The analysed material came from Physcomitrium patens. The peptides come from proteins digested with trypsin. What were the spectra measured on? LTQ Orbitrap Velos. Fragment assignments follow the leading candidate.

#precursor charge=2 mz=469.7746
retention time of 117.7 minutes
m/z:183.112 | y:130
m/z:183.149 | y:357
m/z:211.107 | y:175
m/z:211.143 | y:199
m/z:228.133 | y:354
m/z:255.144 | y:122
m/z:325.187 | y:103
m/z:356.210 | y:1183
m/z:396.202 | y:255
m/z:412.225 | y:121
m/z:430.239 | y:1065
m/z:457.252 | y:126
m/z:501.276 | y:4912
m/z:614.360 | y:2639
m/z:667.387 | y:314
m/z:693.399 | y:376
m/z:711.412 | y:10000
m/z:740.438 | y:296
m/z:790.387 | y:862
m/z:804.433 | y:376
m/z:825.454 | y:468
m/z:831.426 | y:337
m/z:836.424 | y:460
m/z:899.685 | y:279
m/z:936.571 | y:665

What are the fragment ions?
  711.412 y(7)
  501.276 y(5)
  614.360 y(6)
  356.210 y(7)^2+
  430.239 y(4)
  825.454 y(8)
  693.399 y(7)-18
  183.149 internal PL-28
  228.133 b(2)
  211.143 internal PL
  211.107 b(2)-17
  255.144 y(2)-17
  412.225 y(4)-18
  325.187 b(3)

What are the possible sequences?
INPLAGTPR (0.99)